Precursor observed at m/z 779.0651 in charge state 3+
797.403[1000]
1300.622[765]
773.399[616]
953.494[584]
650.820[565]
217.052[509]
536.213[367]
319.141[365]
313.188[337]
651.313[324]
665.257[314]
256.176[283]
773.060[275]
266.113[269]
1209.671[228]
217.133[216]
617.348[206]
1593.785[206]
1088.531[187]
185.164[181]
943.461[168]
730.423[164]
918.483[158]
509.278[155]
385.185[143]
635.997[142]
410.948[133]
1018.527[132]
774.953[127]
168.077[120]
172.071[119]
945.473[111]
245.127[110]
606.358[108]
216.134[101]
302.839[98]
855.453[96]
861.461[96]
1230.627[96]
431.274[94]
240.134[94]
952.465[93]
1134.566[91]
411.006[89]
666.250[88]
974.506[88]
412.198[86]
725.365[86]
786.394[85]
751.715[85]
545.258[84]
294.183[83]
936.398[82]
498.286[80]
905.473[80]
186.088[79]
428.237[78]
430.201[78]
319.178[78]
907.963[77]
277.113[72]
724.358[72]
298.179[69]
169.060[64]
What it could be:
1. QGPFPSKPPVPDNDEIWKQR (0.99)
Intensity explained: 58%
Cleavages seen: 10 of 19
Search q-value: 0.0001
Observed mass: 2334.173 Da
Stretches of unproven order: Q1-G2, P3-F4, P5-S6, P8-V10, P11-D12, D14-E15, K18-R20
Annotated peaks:
797.403[1000] y13^2
1300.622[765] y10
773.399[616] precursor-NH3^3
953.494[584] y16^2
650.820[565] y10^2
217.052[509] ?
536.213[367] ?
319.141[365] ?
313.188[337] int(PSK)
651.313[324] ?
665.257[314] ?
256.176[283] ?
773.060[275] precursor-H2O^3
266.113[269] b3-NH3
1209.671[228] ?
217.133[216] int(PF-CO)
617.348[206] y4
1593.785[206] y13
1088.531[187] y8
185.164[181] ?
943.461[168] ?
730.423[164] y5
918.483[158] b9-H2O
509.278[155] b10-H2O^2
385.185[143] ?
635.997[142] ?
410.948[133] ?
1018.527[132] b10-NH3
774.953[127] ?
168.077[120] b2-H2O
172.071[119] ?
945.473[111] ?
245.127[110] int(PF)
606.358[108] int(PSKPPV)
216.134[101] int(SK)
302.839[98] ?
855.453[96] ?
861.461[96] y14^2
1230.627[96] b12-NH3
431.274[94] y3
240.134[94] ?
952.465[93] ?
1134.566[91] ?
411.006[89] ?
666.250[88] ?
974.506[88] y7
412.198[86] b4-H2O
725.365[86] b7-NH3
786.394[85] ?
751.715[85] ?
545.258[84] ?
294.183[83] ?
936.398[82] ?
498.286[80] ?
905.473[80] ?
186.088[79] b2
428.237[78] ?
430.201[78] b4
319.178[78] ?
907.963[77] ?
277.113[72] ?
724.358[72] ?
298.179[69] ?
169.060[64] b2-NH3

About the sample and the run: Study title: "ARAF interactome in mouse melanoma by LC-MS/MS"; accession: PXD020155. The sample was taken from Mus musculus. Sample details: strain: NRAS-mutated mouse melanoma cells; material: cultured melanoma cells; medium: HAM F-12 with 10% fetal bovine serum; extract: anti-ARAF immunoprecipitation, on-bead tryptic digest. The enzyme used for digestion was trypsin. These are HCD spectra acquired on Q Exactive HF-X.